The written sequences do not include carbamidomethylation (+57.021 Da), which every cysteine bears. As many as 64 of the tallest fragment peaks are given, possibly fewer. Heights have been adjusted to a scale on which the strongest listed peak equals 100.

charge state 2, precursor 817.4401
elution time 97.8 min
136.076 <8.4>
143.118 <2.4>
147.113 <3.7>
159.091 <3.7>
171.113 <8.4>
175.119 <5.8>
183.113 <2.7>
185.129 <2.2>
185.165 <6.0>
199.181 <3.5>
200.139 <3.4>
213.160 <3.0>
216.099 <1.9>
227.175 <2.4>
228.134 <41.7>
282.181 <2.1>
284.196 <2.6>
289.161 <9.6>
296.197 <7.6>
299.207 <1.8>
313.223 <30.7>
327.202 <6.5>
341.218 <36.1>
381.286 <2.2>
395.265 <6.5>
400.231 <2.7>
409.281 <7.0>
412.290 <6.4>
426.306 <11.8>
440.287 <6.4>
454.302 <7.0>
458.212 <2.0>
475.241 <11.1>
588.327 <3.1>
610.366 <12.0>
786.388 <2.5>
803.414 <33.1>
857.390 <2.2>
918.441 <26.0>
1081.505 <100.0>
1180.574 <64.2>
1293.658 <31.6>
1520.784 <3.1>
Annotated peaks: 136.076 Y immonium; 143.118 a2; 159.091 W immonium; 171.113 b2; 175.119 y1; 185.165 int. LV-CO; 199.181 int. LL-CO; 200.139 a3; 213.160 int. LV; 216.099 int. NT; 227.175 int. LL; 228.134 b3; 284.196 int. GLL; 289.161 y3; 313.223 a4; 341.218 b4; 426.306 a5; 454.302 b5; 458.212 y4-NH3; 475.241 y4; 588.327 y5; 786.388 y7-NH3; 803.414 y7; 918.441 y8; 1081.505 y9; 1180.574 y10; 1293.658 y11; 1520.784 y14
First choice: IGGLLVYDNTLWGGR - firm, 99%
Modifications: none; Formula: C75H116N20O21; Precursor error: +2.0 ppm; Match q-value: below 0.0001; Residues whose order the peaks leave open: N9-T10

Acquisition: organism=Cajanus cajan. The sample: material: leaf. Enzyme: trypsin. Spectra were acquired on Q Exactive HF.